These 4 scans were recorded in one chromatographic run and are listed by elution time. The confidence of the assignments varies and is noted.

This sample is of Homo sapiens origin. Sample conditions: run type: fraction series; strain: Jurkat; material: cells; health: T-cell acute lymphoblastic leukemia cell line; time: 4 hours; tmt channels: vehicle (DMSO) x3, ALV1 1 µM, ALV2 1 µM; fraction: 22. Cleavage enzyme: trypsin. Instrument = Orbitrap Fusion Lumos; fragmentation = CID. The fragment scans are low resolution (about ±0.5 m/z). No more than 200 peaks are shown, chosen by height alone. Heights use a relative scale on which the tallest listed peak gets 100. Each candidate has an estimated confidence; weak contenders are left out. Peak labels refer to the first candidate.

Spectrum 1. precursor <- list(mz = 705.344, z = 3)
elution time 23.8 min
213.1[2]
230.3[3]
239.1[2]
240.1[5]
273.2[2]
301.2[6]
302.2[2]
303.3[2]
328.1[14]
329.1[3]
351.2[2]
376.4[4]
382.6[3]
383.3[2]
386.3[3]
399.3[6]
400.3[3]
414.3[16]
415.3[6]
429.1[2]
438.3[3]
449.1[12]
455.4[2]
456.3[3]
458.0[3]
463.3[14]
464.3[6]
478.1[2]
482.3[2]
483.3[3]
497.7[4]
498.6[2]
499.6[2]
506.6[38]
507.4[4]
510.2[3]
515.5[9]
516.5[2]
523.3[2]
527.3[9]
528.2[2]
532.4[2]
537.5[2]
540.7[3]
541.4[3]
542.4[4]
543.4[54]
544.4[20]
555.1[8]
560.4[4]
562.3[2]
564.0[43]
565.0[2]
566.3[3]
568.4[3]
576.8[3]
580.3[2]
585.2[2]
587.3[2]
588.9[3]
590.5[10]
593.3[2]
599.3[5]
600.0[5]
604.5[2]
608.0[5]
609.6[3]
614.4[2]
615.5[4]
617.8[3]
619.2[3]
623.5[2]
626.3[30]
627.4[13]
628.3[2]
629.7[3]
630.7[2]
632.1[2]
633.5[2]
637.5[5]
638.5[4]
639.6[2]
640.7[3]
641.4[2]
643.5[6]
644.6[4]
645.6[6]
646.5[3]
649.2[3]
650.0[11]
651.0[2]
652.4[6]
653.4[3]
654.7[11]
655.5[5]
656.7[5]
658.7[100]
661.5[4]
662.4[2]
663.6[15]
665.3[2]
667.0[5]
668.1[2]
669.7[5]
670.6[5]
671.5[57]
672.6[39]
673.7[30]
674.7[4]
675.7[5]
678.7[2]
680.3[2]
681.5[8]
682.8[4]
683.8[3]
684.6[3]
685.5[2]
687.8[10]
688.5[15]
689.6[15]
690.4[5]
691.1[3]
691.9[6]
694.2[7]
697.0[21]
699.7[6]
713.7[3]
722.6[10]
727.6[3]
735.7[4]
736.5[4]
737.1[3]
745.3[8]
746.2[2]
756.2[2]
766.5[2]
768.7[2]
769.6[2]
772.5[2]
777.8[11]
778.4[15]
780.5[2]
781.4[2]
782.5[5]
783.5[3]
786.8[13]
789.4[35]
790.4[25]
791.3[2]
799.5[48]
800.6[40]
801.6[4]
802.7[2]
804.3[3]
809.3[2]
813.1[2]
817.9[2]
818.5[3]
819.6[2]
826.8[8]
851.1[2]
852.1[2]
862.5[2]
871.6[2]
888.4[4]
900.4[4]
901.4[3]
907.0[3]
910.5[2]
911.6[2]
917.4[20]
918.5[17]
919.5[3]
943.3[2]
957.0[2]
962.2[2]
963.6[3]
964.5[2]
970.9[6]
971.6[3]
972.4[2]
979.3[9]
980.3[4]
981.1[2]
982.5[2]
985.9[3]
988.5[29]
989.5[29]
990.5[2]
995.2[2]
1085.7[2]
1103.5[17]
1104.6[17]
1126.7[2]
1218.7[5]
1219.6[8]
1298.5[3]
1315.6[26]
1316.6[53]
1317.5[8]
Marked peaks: 303.3 = y2 +QR, 463.3 = y3 +C[+57.0215], 626.3 = y4 +Y, 789.4 = y5 +Y, 917.4 = y6 +Q, 988.5 = y7 +A, 1103.5 = y8 +D, 1315.6 = y10 +PD, 658.7 = y10^2, 799.5 = b5, 449.1 = b6^2 +P, 506.6 = b7^2 +D, 564.0 = b8^2 +D, 663.6 = b10^2 +AQ, 543.4 = y8-H2O^2, 590.5 = b9-H2O^2, 414.3 = a4, 627.4 = y4 M+1
Best hit: ALEQK[+229.1629]PDDAQYYC[+57.0215]QR
P(correct): 98%
Other contenders: n/a
Share of listed intensity explained: 34%
Bond coverage: 9 of 14
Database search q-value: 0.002
Precursor neutral mass: 2113.010 Da

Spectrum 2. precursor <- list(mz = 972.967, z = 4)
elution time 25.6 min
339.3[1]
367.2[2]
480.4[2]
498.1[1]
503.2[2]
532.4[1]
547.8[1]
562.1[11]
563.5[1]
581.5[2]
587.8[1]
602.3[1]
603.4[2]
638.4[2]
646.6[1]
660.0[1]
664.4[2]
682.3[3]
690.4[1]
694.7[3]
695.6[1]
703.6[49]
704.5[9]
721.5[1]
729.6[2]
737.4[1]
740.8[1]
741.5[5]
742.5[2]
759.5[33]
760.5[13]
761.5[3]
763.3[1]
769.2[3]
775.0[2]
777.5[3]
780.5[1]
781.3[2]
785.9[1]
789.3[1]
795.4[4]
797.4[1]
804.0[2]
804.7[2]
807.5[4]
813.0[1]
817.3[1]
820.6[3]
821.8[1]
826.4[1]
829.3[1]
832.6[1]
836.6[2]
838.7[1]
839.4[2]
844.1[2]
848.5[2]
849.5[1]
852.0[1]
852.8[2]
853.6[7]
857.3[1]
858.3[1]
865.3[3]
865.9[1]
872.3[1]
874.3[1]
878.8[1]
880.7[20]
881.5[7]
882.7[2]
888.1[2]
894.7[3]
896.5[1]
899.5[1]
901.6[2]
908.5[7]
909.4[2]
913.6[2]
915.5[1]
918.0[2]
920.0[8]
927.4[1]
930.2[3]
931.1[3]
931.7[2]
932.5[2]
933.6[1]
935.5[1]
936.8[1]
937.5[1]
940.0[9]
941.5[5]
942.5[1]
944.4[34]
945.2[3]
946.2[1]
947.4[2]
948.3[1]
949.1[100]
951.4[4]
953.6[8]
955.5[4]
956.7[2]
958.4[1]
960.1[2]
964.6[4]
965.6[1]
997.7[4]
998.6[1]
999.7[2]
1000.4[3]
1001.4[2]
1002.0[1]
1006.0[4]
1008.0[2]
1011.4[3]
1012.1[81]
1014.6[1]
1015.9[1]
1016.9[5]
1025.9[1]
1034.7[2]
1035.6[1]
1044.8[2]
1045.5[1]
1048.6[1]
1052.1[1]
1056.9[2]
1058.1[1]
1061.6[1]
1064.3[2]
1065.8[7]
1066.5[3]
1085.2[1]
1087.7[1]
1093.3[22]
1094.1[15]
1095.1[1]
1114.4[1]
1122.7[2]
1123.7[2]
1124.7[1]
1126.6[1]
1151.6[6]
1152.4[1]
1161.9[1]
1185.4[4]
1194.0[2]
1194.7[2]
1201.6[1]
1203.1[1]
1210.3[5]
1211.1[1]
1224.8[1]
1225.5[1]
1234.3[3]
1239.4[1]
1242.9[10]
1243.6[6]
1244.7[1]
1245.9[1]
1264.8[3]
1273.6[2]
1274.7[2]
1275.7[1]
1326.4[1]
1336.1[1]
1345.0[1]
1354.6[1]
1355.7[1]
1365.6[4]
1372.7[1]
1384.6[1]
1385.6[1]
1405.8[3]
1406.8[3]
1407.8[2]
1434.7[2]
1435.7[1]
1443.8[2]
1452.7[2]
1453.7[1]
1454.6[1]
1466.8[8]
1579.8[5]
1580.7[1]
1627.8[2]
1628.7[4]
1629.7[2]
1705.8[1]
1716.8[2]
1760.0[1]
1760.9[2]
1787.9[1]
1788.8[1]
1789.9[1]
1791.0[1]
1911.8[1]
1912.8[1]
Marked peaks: 367.2 = y4^2, 820.6 = y5 +S, 964.6 = y7 +SG, 1122.7 = y9 +SA, 562.1 = y9^2, 1405.8 = y12 +PAD, 703.6 = y12^2, 880.7 = y16^2, 930.2 = y17^2 +V, 1093.3 = y21^2, 1210.3 = y23^2 +PH, 901.6 = b17^2, 1242.9 = b25^2, 759.5 = b7-H3PO4, 953.6 = b9-H3PO4, 1365.6 = b13-H2O, 1452.7 = b14-H2O, 1016.9 = b21-H3PO4^2, 1194.0 = b25-H3PO4^2, 760.5 = b7-H3PO4 M+1, 965.6 = y7 M+1, 1123.7 = y9 M+1, 1453.7 = b14-H2O M+1
Best hit: [+229.1629]-AGSSASS[+79.9663]PPSASSSPHPSAAVPAADPADSASGSSNK[+229.1629]R
P(correct): 30%
Other contenders: [+229.1629]-AGSSASSPPSASSS[+79.9663]PHPSAAVPAADPADSASGSSNK[+229.1629]R (30%); [+229.1629]-AGSSAS[+79.9663]SPPSASSSPHPSAAVPAADPADSASGSSNK[+229.1629]R (10%); [+229.1629]-AGSSASSPPSAS[+79.9663]SSPHPSAAVPAADPADSASGSSNK[+229.1629]R (10%)
Precursor neutral mass: 3887.839 Da

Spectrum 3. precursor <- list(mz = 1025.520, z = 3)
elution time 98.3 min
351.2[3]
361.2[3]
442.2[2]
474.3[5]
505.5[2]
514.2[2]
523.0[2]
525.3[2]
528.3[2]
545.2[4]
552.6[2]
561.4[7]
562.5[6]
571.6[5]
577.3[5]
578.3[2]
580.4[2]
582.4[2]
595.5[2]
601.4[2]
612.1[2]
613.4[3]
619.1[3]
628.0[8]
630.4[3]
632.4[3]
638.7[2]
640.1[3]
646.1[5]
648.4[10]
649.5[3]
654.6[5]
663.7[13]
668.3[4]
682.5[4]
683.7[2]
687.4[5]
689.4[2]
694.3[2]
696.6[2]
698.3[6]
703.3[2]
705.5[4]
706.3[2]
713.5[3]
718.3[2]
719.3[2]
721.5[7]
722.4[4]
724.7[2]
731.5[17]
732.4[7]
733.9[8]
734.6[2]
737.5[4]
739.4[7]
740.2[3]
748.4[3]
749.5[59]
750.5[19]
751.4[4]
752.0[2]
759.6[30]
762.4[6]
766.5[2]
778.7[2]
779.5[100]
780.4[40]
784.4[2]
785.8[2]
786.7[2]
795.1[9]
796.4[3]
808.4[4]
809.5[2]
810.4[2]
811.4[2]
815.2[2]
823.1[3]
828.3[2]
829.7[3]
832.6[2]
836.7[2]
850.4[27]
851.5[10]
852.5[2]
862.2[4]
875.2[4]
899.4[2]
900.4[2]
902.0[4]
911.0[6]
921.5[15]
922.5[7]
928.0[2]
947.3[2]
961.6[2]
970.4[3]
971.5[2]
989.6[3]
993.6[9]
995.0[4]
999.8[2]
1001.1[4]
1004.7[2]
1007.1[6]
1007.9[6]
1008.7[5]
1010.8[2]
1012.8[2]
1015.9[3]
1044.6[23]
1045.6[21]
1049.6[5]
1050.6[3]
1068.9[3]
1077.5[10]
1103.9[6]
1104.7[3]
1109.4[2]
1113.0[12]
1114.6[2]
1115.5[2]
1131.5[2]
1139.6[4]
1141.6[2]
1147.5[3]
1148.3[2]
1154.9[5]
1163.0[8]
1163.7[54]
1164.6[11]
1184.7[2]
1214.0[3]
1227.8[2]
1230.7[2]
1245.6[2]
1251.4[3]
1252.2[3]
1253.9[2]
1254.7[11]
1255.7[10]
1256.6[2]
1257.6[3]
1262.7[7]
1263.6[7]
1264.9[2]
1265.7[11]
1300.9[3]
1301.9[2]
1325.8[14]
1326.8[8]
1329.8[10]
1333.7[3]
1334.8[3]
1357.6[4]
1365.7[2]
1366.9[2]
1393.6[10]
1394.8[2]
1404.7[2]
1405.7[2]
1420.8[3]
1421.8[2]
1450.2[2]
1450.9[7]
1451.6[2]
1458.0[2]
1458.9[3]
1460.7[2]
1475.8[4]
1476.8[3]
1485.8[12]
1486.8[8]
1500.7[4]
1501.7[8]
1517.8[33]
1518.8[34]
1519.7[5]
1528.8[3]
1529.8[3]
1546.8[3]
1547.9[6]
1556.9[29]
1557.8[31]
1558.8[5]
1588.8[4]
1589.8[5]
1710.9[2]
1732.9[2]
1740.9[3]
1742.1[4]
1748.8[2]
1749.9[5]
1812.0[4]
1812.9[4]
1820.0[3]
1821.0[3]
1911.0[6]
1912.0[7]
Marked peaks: 779.5 = y6, 850.4 = y7 +A, 921.5 = y8 +A, 1049.6 = y9 +Q, 1164.6 = y10 +N[+0.9840], 1518.8 = y14, 1589.8 = y15 +A, 1749.9 = y16 +C[+57.0215], 911.0 = y17^2 +A, 1163.7 = y22^2, 361.2 = b1 +[+229.1629]-M, 474.3 = b2 +L, 561.4 = b3 +S, 648.4 = b4 +S, 749.5 = b5 +T, 1044.6 = b8 +PPT, 1254.7 = b10 +PI, 628.0 = b10^2, 1325.8 = b11 +A, 663.7 = b11^2, 1485.8 = b12 +C[+57.0215], 1556.9 = b13 +A, 1740.9 = b15 +PS, 1812.0 = b16 +A, 1911.0 = b17 +V, 1077.5 = b19^2 +N[+0.9840]Q, 1113.0 = b20^2 +A, 1265.7 = b23^2 +APH, 1329.8 = b24^2 +Q, 1393.6 = b25^2 +Q, 762.4 = y6-NH3, 630.4 = b4-H2O, 731.5 = b5-H2O, 649.5 = b4 M+1, 732.4 = b5-H2O M+1, 750.5 = b5 M+1, 780.4 = y6 M+1, 851.5 = y7 M+1, 922.5 = y8 M+1, 1050.6 = y9 M+1, 1255.7 = b10 M+1, 1326.8 = b11 M+1, 1486.8 = b12 M+1, 1519.7 = y14 M+1, 1557.8 = b13 M+1, 1742.1 = b15 M+1, 1812.9 = b16 M+1, 1912.0 = b17 M+1
Best hit: [+229.1629]-MLSSTPPTPIAC[+57.0215]APSAVN[+0.9840]QAAPHQQNR
P(correct): 75%
Other contenders: [+229.1629]-MLSSTPPTPIAC[+57.0215]APSAVNQ[+0.9840]AAPHQQNR (20%)
Precursor neutral mass: 3073.538 Da

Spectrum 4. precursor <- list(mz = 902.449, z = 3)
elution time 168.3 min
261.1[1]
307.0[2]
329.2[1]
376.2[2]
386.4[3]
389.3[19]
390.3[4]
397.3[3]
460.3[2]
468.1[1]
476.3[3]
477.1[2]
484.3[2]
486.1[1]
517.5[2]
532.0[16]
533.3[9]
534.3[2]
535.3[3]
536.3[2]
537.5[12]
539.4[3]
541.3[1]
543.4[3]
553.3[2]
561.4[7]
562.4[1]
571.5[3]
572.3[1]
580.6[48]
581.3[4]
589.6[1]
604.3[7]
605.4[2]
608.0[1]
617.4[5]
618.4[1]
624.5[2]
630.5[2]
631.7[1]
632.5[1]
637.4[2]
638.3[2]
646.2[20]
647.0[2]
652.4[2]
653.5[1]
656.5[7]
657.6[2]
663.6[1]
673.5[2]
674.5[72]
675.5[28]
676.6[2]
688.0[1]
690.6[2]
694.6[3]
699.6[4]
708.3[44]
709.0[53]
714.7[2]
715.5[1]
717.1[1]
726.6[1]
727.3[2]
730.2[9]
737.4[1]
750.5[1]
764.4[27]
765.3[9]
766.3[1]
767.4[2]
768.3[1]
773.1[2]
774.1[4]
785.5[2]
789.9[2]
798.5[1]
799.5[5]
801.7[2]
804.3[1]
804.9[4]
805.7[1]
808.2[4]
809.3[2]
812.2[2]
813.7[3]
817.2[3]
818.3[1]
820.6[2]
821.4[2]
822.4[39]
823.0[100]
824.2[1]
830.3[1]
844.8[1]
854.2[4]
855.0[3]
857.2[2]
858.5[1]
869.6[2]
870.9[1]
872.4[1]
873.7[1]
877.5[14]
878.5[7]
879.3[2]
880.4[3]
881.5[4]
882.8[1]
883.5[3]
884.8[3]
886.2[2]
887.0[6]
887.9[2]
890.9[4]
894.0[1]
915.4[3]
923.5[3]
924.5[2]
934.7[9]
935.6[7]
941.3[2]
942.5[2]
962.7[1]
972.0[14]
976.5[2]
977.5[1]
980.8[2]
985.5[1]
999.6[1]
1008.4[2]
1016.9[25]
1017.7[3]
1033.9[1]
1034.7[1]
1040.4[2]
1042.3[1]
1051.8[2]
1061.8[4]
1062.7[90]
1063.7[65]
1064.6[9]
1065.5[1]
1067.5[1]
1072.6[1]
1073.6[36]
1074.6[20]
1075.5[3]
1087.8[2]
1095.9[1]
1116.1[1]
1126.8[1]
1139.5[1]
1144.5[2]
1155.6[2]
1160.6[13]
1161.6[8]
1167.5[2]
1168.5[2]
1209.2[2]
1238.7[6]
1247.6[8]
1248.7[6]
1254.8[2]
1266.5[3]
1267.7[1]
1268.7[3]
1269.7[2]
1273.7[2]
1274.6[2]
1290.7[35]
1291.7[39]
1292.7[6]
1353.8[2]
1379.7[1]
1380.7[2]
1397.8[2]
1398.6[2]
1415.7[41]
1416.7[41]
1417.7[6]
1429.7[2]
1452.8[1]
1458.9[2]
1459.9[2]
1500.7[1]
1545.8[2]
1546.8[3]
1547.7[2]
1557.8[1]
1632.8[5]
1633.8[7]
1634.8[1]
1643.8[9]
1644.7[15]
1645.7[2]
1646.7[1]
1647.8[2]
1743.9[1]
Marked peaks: 476.3 = y4, 533.3 = y5 +G, 604.3 = y6 +A, 764.4 = y7 +C[+57.0215], 877.5 = y8 +I, 1073.6 = y10 +PV, 537.5 = y10^2, 1160.6 = y11 +S, 1247.6 = y12 +S, 1415.7 = y14 +PA, 708.3 = y14^2, 1546.8 = y15 +M, 1643.8 = y16 +P, 822.4 = y16^2, 1016.9 = y19^2 +PYQ, 561.4 = b3 +[+229.1629]-VMT, 674.5 = b4 +I, 934.7 = b6 +PY, 1062.7 = b7 +Q, 532.0 = b7^2, 1290.7 = b9 +PM, 646.2 = b9^2, 1458.9 = b11 +PA, 730.2 = b11^2, 1545.8 = b12 +S, 1632.8 = b13 +S, 972.0 = b16^2 +PVI, 1397.8 = y14-H2O, 543.4 = b3-H2O, 656.5 = b4-H2O, 580.6 = b8^2 or y11^2, 534.3 = y5 M+1, 562.4 = b3 M+1, 605.4 = y6 M+1, 657.6 = b4-H2O M+1, 675.5 = b4 M+1, 765.3 = y7 M+1, 878.5 = y8 M+1, 935.6 = b6 M+1, 1063.7 = b7 M+1, 1074.6 = y10 M+1, 1161.6 = y11 M+1, 1248.7 = y12 M+1, 1416.7 = y14 M+1, 1459.9 = b11 M+1, 1547.7 = y15 M+1
Best hit: [+229.1629]-VMTIPYQPMPASSPVIC[+57.0215]AGGQ[+0.9840]DR
P(correct): 95%
Other contenders: n/a
Share of listed intensity explained: 60%
Bond coverage: 14 of 22
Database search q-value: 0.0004
Precursor neutral mass: 2704.325 Da